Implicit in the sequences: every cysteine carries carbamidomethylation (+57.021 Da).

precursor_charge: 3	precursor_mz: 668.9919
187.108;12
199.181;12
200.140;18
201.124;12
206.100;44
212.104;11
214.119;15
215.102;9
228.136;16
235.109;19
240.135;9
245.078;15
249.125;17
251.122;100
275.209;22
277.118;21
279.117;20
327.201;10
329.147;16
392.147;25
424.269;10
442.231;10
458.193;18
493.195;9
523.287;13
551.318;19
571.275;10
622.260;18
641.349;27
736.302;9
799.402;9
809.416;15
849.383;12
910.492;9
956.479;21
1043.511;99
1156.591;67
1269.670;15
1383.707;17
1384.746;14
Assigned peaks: {"y2": 275.209, "y4": 551.318, "y6": 809.416, "y7": 956.479, "y8": 1043.511, "y9": 1156.591, "y10": 1269.670, "y11": 1383.707, "y13²⁺": 799.402, "b2": 279.117, "b5": 622.260, "b6": 736.302, "b7": 849.383, "a2": 251.122, "int(DV-CO)": 187.108, "int(NI-CO)": 200.140, "int(LS)": 201.124, "int(VN)": 214.119, "int(DV)": 215.102, "int(NI)": 228.136, "int(SF)": 235.109, "int(ED)": 245.078, "int(FE-CO)": 249.125, "int(FE)": 277.118, "int(VNI)": 327.201, "int(DVN)": 329.147, "int(FED)": 392.147, "int(DVNI)": 442.231, "int(EDVN)": 458.193, "int(SFEE)": 493.195}
Likeliest peptide: MFEDVNILSFEEFEKK (0.99)
Mods: none; Chemical formula: C92H137N19O29S; Error: -0.6 ppm; Matched intensity: 81%; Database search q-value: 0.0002; Measured neutral mass: 2003.954 Da; Stretches of unproven order: M1-F2, D4-V5, F13-E14

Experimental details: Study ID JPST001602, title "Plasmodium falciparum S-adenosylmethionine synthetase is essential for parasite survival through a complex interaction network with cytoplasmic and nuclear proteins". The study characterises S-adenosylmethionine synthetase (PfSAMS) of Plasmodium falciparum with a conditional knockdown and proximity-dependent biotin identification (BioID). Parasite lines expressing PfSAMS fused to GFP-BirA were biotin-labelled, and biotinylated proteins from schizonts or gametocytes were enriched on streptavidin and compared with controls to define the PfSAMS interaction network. Experimental condition: organism: Plasmodium falciparum; strain: NF54; extract: streptavidin pull-down of biotinylated proteins; method: nanoLC-MS/MS Orbitrap Exploris 480 DDA positive mode. Protein digestion was performed with trypsin. Fragment ions were generated by HCD.